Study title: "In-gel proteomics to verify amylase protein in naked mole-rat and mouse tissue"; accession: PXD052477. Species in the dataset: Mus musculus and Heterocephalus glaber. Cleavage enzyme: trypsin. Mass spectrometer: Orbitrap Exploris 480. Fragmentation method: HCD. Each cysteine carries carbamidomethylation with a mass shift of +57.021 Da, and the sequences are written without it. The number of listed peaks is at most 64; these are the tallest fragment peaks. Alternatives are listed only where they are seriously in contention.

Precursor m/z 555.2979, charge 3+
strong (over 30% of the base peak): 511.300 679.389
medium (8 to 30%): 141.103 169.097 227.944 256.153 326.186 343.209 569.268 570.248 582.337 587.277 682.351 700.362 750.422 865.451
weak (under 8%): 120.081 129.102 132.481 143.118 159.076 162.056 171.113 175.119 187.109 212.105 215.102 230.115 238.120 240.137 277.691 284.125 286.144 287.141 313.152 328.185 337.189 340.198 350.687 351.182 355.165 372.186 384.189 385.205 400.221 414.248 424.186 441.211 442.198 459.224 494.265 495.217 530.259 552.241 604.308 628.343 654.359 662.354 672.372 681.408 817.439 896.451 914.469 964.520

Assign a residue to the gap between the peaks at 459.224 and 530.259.
They sit 71.035 apart, and that matches alanine (A) (residue mass 71.037).

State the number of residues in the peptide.
Number of residues: 18.

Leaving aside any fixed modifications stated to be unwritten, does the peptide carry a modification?
No, there is none to report.

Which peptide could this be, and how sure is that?
1. QTAASAGLVDAPAPAPAR: 99%

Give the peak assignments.
175.119  y1
343.209  y3
414.248  y4
511.300  y5
256.153  y5^2+
582.337  y6
679.389  y7
340.198  y7^2+
750.422  y8
865.451  y9
964.520  y10
230.115  b2
372.186  b4
459.224  b5
530.259  b6
587.277  b7
700.362  b8
914.469  b10
326.186  y3-17
494.265  y5-17
662.354  y7-17
212.105  b2-18
284.125  b3-17
355.165  b4-17
441.211  b5-18
442.198  b5-17
569.268  b7-18
570.248  b7-17
682.351  b8-18
896.451  b10-18
672.372  a8
141.103  AP-28 internal
143.118  GL-28 internal
159.076  AS internal
169.097  AP internal
171.113  GL internal
187.109  VD-28 internal
215.102  VD internal
328.185  LVD internal
337.189  APAP internal
385.205  GLVD internal

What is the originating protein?
Synapsin-2 (Syn2, A0AAX6QK57, Heterocephalus glaber), residues 83 to 100.

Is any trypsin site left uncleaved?
It has none.

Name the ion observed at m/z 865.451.
The m/z 865.451 peak is y9, meaning the last 9 residues (DAPAPAPAR), charge 1+.